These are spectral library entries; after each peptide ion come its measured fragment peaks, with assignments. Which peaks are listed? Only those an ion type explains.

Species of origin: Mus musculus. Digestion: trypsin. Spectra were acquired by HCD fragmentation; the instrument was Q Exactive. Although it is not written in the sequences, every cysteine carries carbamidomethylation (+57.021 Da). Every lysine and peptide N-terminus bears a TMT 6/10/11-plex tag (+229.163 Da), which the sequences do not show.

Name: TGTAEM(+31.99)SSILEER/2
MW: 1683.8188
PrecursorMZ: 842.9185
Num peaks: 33
112.09 117 imm(R-NH3)
158.09 306 y1-NH3
175.12 961 y1
230.17 963 whole tag
243.13 104 internal-LE
287.14 167 y2-NH3
303.22 235 a1
304.16 999 y2
331.22 224 b1
388.24 132 b2
461.29 137 a3
489.29 210 b3
529.26 49 y4-NH3
546.29 43 y4
560.32 146 b4
689.37 380 b5
746.41 85 y6
833.91 116 precursor-H2O++
834.41 161 precursor-NH3++
852.40 160 b6
921.42 49 b7-H2O
939.43 90 b7
996.47 187 y8
998.47 135 a8
1008.45 236 b8-H2O
1026.46 369 b8
1111.55 44 a9
1125.52 98 y9
1139.54 147 b9
1196.54 113 y10
1354.61 143 y12
1355.62 157 y12 iso1
1381.66 47 b11
Certainty: 0.90

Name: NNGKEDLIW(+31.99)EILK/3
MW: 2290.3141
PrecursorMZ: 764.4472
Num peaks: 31
230.17 510 whole tag
316.22 31 a1
344.21 99 b1
348.12 41 internal-W(+31.99)E
376.28 396 y1
430.26 26 a2
436.77 29 b4++
458.26 57 b2
461.20 33 internal-IW(+31.99)E
489.36 330 y2
501.29 69 b5++
515.28 26 b3
522.81 47 y6-H2O++
550.29 88 b6-NH3++
558.81 999 b6++
574.29 24 internal-LIW(+31.99)E
602.45 160 y3
615.35 191 b7++
671.89 88 b8++
713.47 23 y4-H2O
731.49 69 y4
780.93 100 b9++
836.94 22 b10-NH3++
845.45 165 b10++
901.99 44 b11++
932.53 109 y5-NH3
949.56 85 y5
1062.64 31 y6
1116.61 51 b6
1175.73 75 y7
1229.69 19 b7
Certainty: 0.90

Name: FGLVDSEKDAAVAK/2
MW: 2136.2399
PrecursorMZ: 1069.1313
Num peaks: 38
230.17 999 whole tag
349.24 154 a1
376.28 411 y1
377.24 169 b1
434.26 283 b2
447.31 396 y2
473.29 19 internal-KD
519.35 180 a3
546.38 147 y3
547.34 351 b3
580.87 61 y7++
617.42 87 y4
646.41 140 b4
667.89 17 b8++
688.46 491 y5
688.91 370 y9++
689.36 43 internal-DSEK
725.40 121 b9++
725.90 144 b9++ iso1
760.92 45 b10++
761.44 477 b5
796.44 97 b11++
803.49 92 y6
845.97 92 b12++
848.47 20 b6
881.01 53 y13++
881.50 59 b13++
977.52 44 b7
978.52 46 b7 iso1
1060.12 72 precursor-H2O++
1160.74 57 y7
1376.81 148 y9
1449.80 150 b9
1491.83 69 y10
1520.83 37 b10
1591.88 67 b11
1690.95 16 b12
1761.98 55 b13
Certainty: 0.99